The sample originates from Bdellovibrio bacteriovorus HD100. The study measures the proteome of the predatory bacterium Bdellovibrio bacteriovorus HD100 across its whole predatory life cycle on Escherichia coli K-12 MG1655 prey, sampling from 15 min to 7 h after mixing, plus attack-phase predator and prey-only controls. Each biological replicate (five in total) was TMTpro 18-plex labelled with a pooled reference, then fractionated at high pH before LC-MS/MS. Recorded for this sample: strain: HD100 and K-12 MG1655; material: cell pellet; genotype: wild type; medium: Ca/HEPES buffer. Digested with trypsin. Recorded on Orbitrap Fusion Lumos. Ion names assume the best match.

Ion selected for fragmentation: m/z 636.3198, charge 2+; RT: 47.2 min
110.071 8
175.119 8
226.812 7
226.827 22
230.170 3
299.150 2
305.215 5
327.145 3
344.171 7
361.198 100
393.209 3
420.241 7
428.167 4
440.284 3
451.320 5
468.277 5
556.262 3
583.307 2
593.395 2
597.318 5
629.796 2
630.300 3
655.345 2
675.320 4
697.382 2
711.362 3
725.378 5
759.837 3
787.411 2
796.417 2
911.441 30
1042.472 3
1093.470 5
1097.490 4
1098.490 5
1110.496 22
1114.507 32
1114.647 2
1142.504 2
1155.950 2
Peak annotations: [(175.119, "y1"), (361.198, "y2"), (675.320, "y5"), (468.277, "b1"), (597.318, "b2"), (725.378, "b3"), (796.417, "b4"), (911.441, "b5"), (344.171, "y2-NH3"), (440.284, "a1"), (697.382, "a3"), (305.215, "whole tag")]
Rank 1: [TMTpro]-YEQADWR
Certainty: 0.99
Elemental formula: C51[13C]7H83N13[15N]2O17
Precursor error: -1.3 ppm
Matched intensity: 52%
Cleavages seen: 6 of 6
Organism: Bdellovibrio bacteriovorus
Measured neutral mass: 1270.625 Da
Order taken from the database: none